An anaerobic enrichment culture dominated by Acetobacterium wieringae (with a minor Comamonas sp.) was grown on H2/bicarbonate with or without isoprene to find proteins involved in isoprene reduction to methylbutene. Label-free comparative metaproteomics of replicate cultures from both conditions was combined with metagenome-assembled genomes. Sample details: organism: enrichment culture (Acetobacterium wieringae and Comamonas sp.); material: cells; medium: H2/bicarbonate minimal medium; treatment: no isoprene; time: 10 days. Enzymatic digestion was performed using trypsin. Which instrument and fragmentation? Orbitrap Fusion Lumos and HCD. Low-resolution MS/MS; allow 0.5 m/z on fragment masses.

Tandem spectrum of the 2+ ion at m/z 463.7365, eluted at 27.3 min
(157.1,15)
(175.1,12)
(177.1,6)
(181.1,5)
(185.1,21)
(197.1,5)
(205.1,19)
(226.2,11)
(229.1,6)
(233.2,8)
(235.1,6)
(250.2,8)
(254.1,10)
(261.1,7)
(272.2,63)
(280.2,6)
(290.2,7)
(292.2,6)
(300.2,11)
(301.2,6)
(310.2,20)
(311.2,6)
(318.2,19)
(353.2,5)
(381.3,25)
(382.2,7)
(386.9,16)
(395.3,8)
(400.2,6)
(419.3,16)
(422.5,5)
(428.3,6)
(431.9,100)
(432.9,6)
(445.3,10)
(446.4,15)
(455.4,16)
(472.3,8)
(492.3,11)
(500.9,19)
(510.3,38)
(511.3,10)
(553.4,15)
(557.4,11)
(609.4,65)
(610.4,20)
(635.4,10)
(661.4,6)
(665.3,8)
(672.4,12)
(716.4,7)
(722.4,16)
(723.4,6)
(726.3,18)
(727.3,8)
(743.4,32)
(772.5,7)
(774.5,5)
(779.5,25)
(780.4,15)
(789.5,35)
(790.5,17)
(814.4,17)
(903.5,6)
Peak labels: y2 = 205.1, a2 = 233.2, b2 = 261.1, a3 = 290.2, b3-H2O or y3-H2O = 300.2, y3 or b3 = 318.2, b4-H2O = 428.3, b4 = 446.4, y5 = 609.4, y5 M+1 = 610.4, b6 = 722.4, b6 M+1 = 723.4, b7 = 779.5, b7 M+1 = 780.4
Ranking:
- LM(+15.99)GKYIGE (0.80)
- something else (0.20)
Observed mass: 925.458 Da